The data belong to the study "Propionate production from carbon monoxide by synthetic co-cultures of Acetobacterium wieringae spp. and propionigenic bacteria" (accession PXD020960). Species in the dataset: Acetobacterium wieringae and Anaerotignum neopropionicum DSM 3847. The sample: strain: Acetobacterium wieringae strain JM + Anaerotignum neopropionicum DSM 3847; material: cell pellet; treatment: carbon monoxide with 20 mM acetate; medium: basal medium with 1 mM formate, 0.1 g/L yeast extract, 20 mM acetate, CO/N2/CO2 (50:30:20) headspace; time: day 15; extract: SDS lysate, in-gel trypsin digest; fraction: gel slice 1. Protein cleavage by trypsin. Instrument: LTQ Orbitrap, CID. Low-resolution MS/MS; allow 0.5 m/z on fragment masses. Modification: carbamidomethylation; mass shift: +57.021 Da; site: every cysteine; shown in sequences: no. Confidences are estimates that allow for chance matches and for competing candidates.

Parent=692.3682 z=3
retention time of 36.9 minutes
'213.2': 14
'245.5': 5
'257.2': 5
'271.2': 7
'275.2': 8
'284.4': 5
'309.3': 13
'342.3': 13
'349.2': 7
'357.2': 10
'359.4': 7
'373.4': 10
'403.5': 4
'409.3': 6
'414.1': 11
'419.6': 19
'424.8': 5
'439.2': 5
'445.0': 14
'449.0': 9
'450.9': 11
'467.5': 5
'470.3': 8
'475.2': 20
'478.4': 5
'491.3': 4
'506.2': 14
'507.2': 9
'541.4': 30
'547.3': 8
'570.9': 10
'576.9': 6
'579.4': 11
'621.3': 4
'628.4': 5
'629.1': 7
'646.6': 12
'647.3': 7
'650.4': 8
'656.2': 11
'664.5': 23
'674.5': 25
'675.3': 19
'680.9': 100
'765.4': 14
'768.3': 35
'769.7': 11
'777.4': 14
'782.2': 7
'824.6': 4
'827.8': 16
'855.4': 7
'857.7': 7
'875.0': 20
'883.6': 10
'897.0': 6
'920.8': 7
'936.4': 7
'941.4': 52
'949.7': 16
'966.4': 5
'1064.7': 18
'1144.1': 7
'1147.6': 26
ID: GHDLVQDAIDNKLDPVIGR
Confidence: near certain, 99%
Mods: none
Elemental formula: C89H147N27O30
Theoretical neutral mass: 2074.0807 Da
Mass error: +1.0 ppm
Intensity explained: 30%
Bond coverage: 10 of 18
Protein match: Chaperone protein ClpB (clpB, A0ABY6HJ26)
Species: Acetobacterium wieringae
Observed mass: 2074.083 Da
Peptide ends: one end was not made by the enzyme
Explained peaks: 414.1: y(11) 3+ | 475.2: b(9) 2+ | 541.4: y(5) | 650.4: b(6) | 656.2: y(12) 2+ | 765.4: b(7) | 768.3: b(14) 2+ | 769.7: y(7) | 777.4: y(14) 2+ | 883.6: y(16) 2+ | 941.4: y(17) 2+ | 949.7: b(9) | 1064.7: b(10)